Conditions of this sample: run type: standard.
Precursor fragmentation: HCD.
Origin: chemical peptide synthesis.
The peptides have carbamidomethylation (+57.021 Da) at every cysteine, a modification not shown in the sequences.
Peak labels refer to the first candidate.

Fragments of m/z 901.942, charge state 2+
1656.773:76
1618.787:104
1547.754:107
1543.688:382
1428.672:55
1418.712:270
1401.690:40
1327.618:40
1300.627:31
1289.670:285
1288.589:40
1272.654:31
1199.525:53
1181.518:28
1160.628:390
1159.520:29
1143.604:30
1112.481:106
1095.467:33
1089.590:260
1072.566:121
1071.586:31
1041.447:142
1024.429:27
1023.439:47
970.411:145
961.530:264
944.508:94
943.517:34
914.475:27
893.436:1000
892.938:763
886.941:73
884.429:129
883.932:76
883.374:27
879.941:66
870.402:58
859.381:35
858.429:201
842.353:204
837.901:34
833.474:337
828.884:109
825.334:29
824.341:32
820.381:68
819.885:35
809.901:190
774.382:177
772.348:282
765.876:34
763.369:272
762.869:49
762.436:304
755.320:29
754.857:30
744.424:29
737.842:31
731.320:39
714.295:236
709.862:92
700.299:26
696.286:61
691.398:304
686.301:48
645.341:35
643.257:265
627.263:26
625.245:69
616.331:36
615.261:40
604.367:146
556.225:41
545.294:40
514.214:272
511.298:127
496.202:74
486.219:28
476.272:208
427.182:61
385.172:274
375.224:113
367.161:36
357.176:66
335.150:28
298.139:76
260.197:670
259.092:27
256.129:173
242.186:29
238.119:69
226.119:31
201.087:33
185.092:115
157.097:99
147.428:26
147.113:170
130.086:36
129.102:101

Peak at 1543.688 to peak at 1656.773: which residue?
They sit 113.085 apart, and that matches leucine or isoleucine (L/I) (residue mass 113.084).

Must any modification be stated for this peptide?
None.

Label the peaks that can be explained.
  147.11 y1 +K
  260.20 y2 +L
  375.22 y3 +D
  476.27 y4 +T
  604.37 y5 +K
  691.40 y6 +S
  762.44 y7 +A
  833.47 y8 +A
  961.53 y9 +Q
  1089.59 y10 +Q
  545.29 y10^2
  1160.63 y11 +A
  1289.67 y12 +E
  645.34 y12^2
  1418.71 y13 +E
  709.86 y13^2
  1547.75 y14 +E
  774.38 y14^2
  1618.79 y15 +A
  809.90 y15^2
  858.43 y16^2 +P
  185.09 b2 +SP
  256.13 b3 +A
  385.17 b4 +E
  514.21 b5 +E
  643.26 b6 +E
  714.30 b7 +A
  842.35 b8 +Q
  970.41 b9 +Q
  1041.45 b10 +A
  1112.48 b11 +A
  1199.53 b12 +S
  1327.62 b13 +K
  1428.67 b14 +T
  1543.69 b15 +D
  772.35 b15^2
  1656.77 b16 +L
  828.88 b16^2
  129.10 y1-18
  130.09 y1-17
  242.19 y2-18
  744.42 y7-18
  943.52 y9-18
  944.51 y9-17
  1071.59 y10-18
  1072.57 y10-17
  1143.60 y11-17
  1272.65 y12-17
  1401.69 y13-17
  238.12 b3-18
  367.16 b4-18
  496.20 b5-18
  625.25 b6-18
  696.29 b7-18
  824.34 b8-18
  825.33 b8-17
  1023.44 b10-18
  1024.43 b10-17
  1095.47 b11-17
  1181.52 b12-18
  819.89 b16-18^2
  820.38 b16-17^2
  157.10 a2
  357.18 a4
  486.22 a5
  615.26 a6
  686.30 a7
  892.94 p-18^2
  893.44 p-17^2
  201.09 int. AE
  259.09 int. EE
  298.14 int. PAE
  427.18 int. PAEE
  556.23 int. PAEEE
  627.26 int. PAEEEA

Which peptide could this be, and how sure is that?
SPAEEEAQQAASKTDLK, probability 0.99

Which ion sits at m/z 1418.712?
m/z 1418.712 corresponds to y13, i.e. the last 13 residues (EEAQQAASKTDLK), charge 1+.

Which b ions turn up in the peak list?
b2, b3, b4, b5, b6, b7, b8, b9, b10, b11, b12, b13, b14, b15 and b16.